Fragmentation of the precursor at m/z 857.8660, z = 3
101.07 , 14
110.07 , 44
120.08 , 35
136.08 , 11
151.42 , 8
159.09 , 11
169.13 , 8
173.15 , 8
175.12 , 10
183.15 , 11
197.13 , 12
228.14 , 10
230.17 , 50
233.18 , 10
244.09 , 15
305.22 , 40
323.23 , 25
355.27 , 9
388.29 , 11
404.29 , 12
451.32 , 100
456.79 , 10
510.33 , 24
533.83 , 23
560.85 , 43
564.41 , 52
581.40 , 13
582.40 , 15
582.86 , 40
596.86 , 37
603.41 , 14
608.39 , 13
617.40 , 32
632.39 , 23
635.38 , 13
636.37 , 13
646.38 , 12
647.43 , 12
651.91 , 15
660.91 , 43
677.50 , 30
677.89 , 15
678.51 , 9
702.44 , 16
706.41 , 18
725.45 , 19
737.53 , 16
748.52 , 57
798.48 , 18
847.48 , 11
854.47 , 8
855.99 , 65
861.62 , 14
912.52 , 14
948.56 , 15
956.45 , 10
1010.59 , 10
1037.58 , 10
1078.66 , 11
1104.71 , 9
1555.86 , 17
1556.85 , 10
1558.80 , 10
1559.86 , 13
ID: (+304.21)-K(+304.21)GPQTLSFQDIALLK(+304.21) (confidence 99%)
Mods: a TMTpro tag on the N-terminus, a TMTpro tag on K1 and a TMTpro tag on K15
Chemical formula: C100[13C]21H202N22[15N]6O31
Theoretical neutral mass: 2570.5617 Da
Error: +5.6 ppm
Share of listed intensity explained: 51%
Backbone bonds with an ion: 12 of 14
Protein: ATP-dependent RNA helicase DHX29 (Dhx29, Q6PGC1)
Location: 1199-1213
Precursor neutral mass: 2570.576 Da
Order not shown by the fragments: G2-Q4
Explained peaks:
101.07	Q immonium
120.08	F immonium
244.09	internal QD
305.22	whole tag
451.32	y1
510.33	b4^2
560.85	b5^2
564.41	y2
608.39	b6-H2O^2
617.40	b6^2
651.91	b7-H2O^2
660.91	b7^2
677.50	y3
725.45	b8-H2O^2
737.53	b1
748.52	y4
798.48	b9^2
847.48	b10-NH3^2
855.99	b10^2
861.62	y5
912.52	b11^2
1104.71	y7

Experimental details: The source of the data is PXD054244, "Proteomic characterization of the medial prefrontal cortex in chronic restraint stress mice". Species of origin: Mus musculus. Recorded for this sample: material: medial prefrontal cortex. The enzyme used for digestion was trypsin. Which instrument? Orbitrap Fusion Lumos.